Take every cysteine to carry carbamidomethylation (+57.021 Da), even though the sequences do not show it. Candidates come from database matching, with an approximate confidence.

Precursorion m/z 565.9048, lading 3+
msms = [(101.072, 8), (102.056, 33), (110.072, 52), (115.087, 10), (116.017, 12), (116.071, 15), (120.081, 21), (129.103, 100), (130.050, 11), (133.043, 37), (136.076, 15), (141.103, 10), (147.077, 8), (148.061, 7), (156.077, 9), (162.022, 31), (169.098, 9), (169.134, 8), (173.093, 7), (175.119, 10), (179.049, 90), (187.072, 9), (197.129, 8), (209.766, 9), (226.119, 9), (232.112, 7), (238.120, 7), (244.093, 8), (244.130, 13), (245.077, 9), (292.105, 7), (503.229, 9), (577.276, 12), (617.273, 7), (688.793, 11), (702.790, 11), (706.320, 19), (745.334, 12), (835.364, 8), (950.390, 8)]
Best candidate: KDCVGGEDEERELC
ID confidence: high
Formula: C65H106N20O29S2; Calculated mass: 1694.6876 Da; Mass error: +2.9 ppm; Order not shown by the fragments: K1-D2, C3-V4, R11-E12
Fragment matches: 102.056 imm. E | 133.043 imm. C(cam) | 179.049 y1 | 226.119 b2-H2O | 244.093 internal GGE | 244.130 b2 | 503.229 b4 | 577.276 y4 | 617.273 b6 | 702.790 b12++ | 706.320 y5 | 835.364 y6 | 950.390 y7

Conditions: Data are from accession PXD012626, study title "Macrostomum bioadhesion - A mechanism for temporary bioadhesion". The material is from Macrostomum lignano. The digest was prepared with Lys-N. Instrument: Q Exactive; fragmentation: HCD.